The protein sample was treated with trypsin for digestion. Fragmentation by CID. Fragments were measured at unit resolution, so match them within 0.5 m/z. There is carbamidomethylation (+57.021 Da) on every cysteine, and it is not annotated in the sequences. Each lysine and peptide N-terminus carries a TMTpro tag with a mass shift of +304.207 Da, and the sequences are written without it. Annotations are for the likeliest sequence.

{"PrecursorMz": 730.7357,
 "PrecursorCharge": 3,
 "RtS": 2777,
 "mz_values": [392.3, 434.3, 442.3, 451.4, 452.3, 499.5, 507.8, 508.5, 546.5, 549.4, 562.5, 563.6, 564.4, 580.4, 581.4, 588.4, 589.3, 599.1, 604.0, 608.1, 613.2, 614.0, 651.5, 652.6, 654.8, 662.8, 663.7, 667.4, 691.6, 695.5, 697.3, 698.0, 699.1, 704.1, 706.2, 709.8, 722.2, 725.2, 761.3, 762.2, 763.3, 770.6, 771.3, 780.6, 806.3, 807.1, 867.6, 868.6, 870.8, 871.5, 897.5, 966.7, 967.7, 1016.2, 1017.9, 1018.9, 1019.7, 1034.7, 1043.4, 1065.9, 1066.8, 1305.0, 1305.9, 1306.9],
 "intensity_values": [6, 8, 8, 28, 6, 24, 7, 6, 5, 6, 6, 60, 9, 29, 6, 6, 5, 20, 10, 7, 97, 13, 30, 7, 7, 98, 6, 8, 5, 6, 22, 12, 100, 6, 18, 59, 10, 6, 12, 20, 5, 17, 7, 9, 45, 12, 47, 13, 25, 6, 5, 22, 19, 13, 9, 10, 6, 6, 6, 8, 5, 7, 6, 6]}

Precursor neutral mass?
2189.185 Da, from (m/z − 1.00728) × 3.

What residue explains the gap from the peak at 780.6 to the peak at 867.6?
Peak-to-peak difference 87.0; matches serine (S), residue mass 87.0.

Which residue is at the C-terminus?
It is lysine (K).

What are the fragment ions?
- 392.3: b1
- 442.3: b5(2+)
- 451.4: y1
- 452.3: y1 iso1
- 499.5: b6(2+)
- 562.5: y2-18
- 563.6: b7(2+)
- 580.4: y2
- 581.4: y2 iso1
- 588.4: y8-18(2+)
- 604.0: b8-18(2+)
- 613.2: b8(2+)
- 651.5: y3
- 652.6: y3 iso1
- 662.8: b9(2+)
- 706.2: b10(2+)
- 770.6: b11(2+)
- 780.6: y4
- 806.3: b12(2+)
- 867.6: y5
- 868.6: y5 iso1
- 870.8: b13(2+)
- 966.7: y6

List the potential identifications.
1. SPAHWNQVVSEAEK, very high, 99%

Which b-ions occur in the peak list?
b1, b5, b6, b7, b8, b9, b10, b11, b12 and b13.

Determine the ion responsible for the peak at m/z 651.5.
The peak at m/z 651.5 is assigned to y3, which represents the last 3 residues (AEK), charge 1+.